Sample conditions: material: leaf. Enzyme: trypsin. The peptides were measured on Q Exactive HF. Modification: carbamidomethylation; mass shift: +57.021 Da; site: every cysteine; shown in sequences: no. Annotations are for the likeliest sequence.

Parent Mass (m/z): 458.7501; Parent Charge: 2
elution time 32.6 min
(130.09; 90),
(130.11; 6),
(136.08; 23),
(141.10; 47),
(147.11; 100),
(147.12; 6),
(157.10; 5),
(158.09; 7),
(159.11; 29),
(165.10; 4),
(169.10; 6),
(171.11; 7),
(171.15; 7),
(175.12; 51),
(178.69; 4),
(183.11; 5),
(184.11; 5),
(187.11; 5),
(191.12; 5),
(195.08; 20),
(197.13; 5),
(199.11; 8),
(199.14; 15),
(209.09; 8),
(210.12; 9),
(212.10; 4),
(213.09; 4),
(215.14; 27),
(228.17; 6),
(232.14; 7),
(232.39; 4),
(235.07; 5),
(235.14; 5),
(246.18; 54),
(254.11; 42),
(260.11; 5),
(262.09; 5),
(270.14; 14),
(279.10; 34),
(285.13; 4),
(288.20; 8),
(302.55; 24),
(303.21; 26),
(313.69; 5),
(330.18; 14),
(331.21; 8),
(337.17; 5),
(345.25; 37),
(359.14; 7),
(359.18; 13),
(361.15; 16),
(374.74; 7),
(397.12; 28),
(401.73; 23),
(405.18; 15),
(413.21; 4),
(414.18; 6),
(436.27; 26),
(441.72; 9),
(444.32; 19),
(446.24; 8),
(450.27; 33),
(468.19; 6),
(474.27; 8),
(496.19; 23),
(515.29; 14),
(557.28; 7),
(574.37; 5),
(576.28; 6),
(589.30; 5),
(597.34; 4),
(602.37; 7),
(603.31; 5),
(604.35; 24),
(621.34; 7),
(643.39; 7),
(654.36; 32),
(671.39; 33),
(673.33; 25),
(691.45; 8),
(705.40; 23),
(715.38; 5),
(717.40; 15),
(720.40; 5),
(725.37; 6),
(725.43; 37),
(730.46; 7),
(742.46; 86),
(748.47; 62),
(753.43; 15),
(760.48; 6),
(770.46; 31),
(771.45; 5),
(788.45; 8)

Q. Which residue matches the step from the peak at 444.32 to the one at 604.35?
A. The gap comes to 160.03. The residue that fits is cysteine (C) with carbamidomethylation, residue mass 160.03.

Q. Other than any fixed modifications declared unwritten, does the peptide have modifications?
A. No modifications to list.

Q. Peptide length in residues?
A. It has 8 residues.

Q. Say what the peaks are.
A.
ion	m/z
y1-NH3	130.09
y1	147.11
a2	184.11
b2-NH3	195.08
b2	212.10
y2-H2O	228.17
y2	246.18
y3	345.25
int(PTC)	359.14
int(CVV)	359.18
int(TCV)	361.15
y7++	401.73
y4	444.32
int(PTCVV)	557.28
y5	604.35
y6	705.40

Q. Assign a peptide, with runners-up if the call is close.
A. NPTCVVVK
How sure: almost certain

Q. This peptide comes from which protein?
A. MGS-like domain-containing protein (KK1_038516, A0A151RCA3), residues 343 to 350.